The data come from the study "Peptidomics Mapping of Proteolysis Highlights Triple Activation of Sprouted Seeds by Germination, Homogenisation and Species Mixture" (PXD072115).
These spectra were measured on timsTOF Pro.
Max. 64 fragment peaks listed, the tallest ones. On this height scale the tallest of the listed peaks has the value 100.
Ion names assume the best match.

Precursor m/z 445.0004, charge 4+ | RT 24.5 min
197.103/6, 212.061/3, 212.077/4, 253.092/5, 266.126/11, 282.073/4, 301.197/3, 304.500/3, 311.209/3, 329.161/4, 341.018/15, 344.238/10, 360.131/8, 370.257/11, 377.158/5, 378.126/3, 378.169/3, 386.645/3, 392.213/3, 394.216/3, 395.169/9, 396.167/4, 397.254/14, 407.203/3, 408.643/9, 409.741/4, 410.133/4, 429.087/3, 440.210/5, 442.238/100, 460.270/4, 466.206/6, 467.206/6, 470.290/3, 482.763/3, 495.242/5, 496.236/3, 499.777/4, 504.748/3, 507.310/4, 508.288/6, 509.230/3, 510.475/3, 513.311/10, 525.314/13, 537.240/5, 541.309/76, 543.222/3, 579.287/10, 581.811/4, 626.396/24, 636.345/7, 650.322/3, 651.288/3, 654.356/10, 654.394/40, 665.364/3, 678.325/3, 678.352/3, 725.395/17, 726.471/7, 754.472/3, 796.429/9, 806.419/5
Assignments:
197.103	b(2)-NH3
266.126	internal QH
377.158	internal EQH-H2O
395.169	internal EQH
397.254	y(3)
442.238	b(4)
466.206	internal AEQH
482.763	b(9)-NH3++
508.288	y(4)-NH3
513.311	a(5)
525.314	y(4)
541.309	b(5)
626.396	a(6)
636.345	y(5)-H2O
654.356	y(5)
654.394	b(6)
725.395	y(6)
796.429	y(7)
Proposed peptides:
- GRIDVLVNNAAEQHLK [secure]
Chemical formula: C76H129N25O24 | Calculated mass: 1775.9642 Da | Intensity explained: 63% | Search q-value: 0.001 | From protein: NADPH-dependent aldehyde reductase 1, chloroplastic-like (LOC101505375, A0A1S2YP40) | Species: Cicer arietinum | Specificity: one end was not made by the enzyme | Order taken from the database: G1-D4, V7-N9, H14-K16